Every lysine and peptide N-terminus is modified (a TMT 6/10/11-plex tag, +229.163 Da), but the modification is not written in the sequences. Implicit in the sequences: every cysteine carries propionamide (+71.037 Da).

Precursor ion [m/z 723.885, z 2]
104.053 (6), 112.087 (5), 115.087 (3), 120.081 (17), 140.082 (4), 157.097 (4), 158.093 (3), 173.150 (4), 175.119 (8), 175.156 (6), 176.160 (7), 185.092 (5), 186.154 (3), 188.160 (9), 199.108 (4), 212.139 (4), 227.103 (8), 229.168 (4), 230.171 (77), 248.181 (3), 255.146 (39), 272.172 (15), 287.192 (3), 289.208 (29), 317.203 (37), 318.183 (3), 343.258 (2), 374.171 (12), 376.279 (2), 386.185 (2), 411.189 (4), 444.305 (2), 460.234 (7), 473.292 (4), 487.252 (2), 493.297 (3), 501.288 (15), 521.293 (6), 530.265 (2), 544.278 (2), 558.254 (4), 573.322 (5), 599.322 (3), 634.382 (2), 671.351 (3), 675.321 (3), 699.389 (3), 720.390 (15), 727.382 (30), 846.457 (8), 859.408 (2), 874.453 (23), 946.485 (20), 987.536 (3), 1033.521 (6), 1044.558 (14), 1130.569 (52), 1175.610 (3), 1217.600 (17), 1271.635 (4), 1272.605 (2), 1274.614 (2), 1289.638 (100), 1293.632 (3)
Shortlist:
1) SPSPEFIGMPR (very strong)
PTMs: only the fixed ones | Elemental formula: C62[13C]4H104N15[15N]O18S | Theoretical neutral mass: 1445.7540 Da | Matched intensity: 70% | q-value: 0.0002 | Measured neutral mass: 1445.755 Da
Explained peaks: 175.119 y1+, 272.172 y2+, 460.234 y4+, 573.322 y5+, 720.390 y6+, 946.485 y8+, 1033.521 y9+, 1130.569 y10+, 317.203 b1+, 501.288 b3+, 727.382 b5+, 874.453 b6+, 987.536 b7+, 1044.558 b8+, 1175.610 b9+, 158.093 y1-NH3+, 255.146 y2-NH3+, 386.185 y3-NH3+, 289.208 a1+, 473.292 a3+, 699.389 a5+, 846.457 a6+, 157.097 int. PS-CO, 185.092 int. PS, 199.108 int. PE-CO, 227.103 int. PE, 318.183 int. FIG, 374.171 int. PEF, 411.189 int. PSPE, 544.278 int. PEFIG, 558.254 int. PSPEF, 675.321 int. PEFIGM, 104.053 immonium M, 112.087 immonium R-NH3, 120.081 immonium F, 230.171 intact tag

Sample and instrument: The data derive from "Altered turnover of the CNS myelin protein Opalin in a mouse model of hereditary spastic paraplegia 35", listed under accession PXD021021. The sample is from Mus musculus. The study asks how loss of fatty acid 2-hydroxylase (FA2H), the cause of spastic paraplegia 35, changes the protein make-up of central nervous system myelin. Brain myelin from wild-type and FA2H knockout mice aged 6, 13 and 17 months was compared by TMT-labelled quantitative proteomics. Proteins were cut into peptides with trypsin. Measured on LTQ Orbitrap Velos. Fragments with a clear isotope pattern were recalculated as singly charged ions.